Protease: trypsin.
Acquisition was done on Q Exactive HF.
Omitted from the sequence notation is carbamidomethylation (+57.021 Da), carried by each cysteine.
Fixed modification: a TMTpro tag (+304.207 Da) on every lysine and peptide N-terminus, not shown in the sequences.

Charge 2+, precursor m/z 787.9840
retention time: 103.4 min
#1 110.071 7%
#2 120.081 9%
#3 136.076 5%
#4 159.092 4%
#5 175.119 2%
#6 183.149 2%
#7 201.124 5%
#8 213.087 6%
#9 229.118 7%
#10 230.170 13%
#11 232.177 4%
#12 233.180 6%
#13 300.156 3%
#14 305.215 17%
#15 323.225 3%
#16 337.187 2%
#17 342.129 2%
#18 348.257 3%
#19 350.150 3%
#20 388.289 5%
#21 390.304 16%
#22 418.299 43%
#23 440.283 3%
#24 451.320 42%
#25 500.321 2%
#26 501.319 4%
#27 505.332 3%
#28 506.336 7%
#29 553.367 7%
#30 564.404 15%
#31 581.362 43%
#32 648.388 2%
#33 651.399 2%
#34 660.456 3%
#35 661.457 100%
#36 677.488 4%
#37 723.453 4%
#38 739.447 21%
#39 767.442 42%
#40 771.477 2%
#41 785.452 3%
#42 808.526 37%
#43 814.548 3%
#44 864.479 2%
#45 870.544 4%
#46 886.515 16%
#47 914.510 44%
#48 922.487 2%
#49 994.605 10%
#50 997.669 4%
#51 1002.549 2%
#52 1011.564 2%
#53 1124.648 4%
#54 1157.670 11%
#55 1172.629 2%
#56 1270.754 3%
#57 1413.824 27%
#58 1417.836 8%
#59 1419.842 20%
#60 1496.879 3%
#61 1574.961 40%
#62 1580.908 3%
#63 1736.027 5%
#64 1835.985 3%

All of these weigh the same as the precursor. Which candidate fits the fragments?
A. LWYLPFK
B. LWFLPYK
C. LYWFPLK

The answer is C. Matching the b and y ions to the spectrum gives 6 for A, 4 for B and 12 for C.

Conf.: very high, 99%
Peak identities: 120.081 -> imm. F | 136.076 -> imm. Y | 159.092 -> imm. W | 305.215 -> whole tag | 350.150 -> YW internal | 390.304 -> a1 | 418.299 -> b1 | 451.320 -> y1 | 553.367 -> a2 | 564.404 -> y2 | 581.362 -> b2 | 661.457 -> y3 | 739.447 -> a3 | 767.442 -> b3 | 808.526 -> y4 | 886.515 -> a4 | 914.510 -> b4 | 994.605 -> y5 | 1011.564 -> b5 | 1124.648 -> b6 | 1157.670 -> y6 | 1574.961 -> p